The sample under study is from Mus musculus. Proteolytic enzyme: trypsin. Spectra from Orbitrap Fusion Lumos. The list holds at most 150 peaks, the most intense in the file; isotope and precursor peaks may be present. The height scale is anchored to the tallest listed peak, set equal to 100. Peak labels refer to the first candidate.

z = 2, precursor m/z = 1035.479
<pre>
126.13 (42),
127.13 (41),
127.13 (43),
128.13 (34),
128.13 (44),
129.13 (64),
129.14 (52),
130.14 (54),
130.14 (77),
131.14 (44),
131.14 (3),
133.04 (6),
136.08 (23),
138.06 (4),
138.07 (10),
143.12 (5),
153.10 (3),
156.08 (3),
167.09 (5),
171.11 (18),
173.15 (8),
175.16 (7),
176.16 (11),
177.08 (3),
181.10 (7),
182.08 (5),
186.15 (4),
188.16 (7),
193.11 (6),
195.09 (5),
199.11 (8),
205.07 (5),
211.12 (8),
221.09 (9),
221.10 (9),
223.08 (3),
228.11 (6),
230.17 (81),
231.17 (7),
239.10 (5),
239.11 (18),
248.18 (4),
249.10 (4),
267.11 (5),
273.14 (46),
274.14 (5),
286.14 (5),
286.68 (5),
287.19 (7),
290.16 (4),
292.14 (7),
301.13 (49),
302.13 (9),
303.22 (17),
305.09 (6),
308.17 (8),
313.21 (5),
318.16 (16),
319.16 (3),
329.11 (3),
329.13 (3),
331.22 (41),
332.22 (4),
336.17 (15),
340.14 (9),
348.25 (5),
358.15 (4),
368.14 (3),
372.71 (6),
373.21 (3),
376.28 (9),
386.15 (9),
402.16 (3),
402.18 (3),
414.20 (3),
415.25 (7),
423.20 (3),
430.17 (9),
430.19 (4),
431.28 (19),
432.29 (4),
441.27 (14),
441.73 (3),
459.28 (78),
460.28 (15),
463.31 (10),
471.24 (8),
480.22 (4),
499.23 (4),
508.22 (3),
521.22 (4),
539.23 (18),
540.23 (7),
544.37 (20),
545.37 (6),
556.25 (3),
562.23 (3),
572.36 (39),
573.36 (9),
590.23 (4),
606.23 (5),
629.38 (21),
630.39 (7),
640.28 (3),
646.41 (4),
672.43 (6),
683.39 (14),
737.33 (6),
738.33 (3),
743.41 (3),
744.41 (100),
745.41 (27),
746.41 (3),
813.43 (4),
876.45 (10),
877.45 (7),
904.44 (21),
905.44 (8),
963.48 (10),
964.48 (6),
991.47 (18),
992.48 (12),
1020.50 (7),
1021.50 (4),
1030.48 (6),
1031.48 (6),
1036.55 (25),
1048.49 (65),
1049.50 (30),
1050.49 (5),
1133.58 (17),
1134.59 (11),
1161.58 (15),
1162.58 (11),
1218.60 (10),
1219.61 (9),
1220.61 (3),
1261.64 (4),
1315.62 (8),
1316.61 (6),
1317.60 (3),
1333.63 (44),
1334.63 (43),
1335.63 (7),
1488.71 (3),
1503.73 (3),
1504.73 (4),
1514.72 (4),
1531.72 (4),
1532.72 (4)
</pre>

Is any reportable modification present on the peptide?
Yes, the peptide has a TMT 6/10/11-plex tag on the N-terminus and carbamidomethylation on C6.

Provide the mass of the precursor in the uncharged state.
By the relation M = (m/z − 1.00728) × 2, M is 2068.943 Da.

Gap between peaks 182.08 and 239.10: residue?
For a gap of 57.02, the match is glycine (G), with residue mass 57.02.

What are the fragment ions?
126.13 [reporter], 127.13 [reporter], 127.13 [reporter], 128.13 [reporter], 128.13 [reporter], 129.13 [reporter], 129.14 [reporter], 130.14 [reporter], 130.14 [reporter], 131.14 [reporter], 131.14 [reporter], 133.04 [imm. C(cam)], 136.08 [imm. Y], 143.12 [int LG-CO], 171.11 [int LG], 181.10 [int PT-H2O], 182.08 [y1], 199.11 [int PT], 211.12 [int TH-CO], 221.09 [y2-H2O], 221.10 [int TH-H2O], 230.17 [whole tag], 231.17 [whole tag iso1], 239.10 [y2], 239.11 [int TH], 273.14 [int HY-CO], 274.14 [int HY-CO iso1], 286.14 [int LGD], 301.13 [int HY], 302.13 [int HY iso1], 303.22 [a1], 305.09 [int C[+57.0215]SG], 318.16 [int PTH-H2O], 319.16 [int PTH-H2O iso1], 331.22 [b1], 332.22 [b1 iso1], 336.17 [int PTH], 358.15 [int HYG], 402.16 [y3], 402.18 [int THY], 414.20 [int QLGD], 431.28 [a2], 432.29 [a2 iso1], 441.27 [b2-H2O], 459.28 [b2], 460.28 [b2 iso1], 499.23 [int PTHY], 521.22 [y4-H2O], 539.23 [y4], 540.23 [y4 iso1], 544.37 [a3], 545.37 [a3 iso1], 556.25 [int PTHYG], 572.36 [b3], 573.36 [b3 iso1], 629.38 [b4], 630.39 [b4 iso1], 640.28 [y5], 737.33 [y6], 738.33 [y6 iso1], 744.41 [b5], 745.41 [b5 iso1], 746.41 [b5 iso2], 876.45 [a6], 877.45 [a6 iso1], 904.44 [b6], 905.44 [b6 iso1], 963.48 [a7], 964.48 [a7 iso1], 991.47 [b7], 992.48 [b7 iso1], 1020.50 [a8], 1021.50 [a8 iso1], 1030.48 [b8-H2O], 1031.48 [b8-H2O iso1], 1048.49 [b8], 1049.50 [b8 iso1], 1050.49 [b8 iso2], 1133.58 [a9], 1134.59 [a9 iso1], 1161.58 [b9], 1162.58 [b9 iso1], 1218.60 [b10], 1219.61 [b10 iso1], 1220.61 [b10 iso2], 1315.62 [b11-H2O], 1316.61 [b11-H2O iso1], 1317.60 [b11-H2O iso2], 1333.63 [b11], 1334.63 [b11 iso1], 1335.63 [b11 iso2], 1503.73 [a13], 1504.73 [a13 iso1], 1531.72 [b13], 1532.72 [b13 iso1]

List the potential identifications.
[+229.1629]-TQLGDC[+57.0215]SGIGDPTHYGY, 99%

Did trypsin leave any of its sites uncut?
None.

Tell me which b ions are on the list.
b1, b2, b3, b4, b5, b6, b7, b8, b9, b10, b11 and b13.

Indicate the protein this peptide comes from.
Sodium/potassium-transporting ATPase subunit beta-2 (Atp1b2, P14231), residues 155 to 171.

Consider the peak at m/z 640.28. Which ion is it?
The signal at m/z 640.28 corresponds to y5, namely the last 5 residues (THYGY), charge 1+.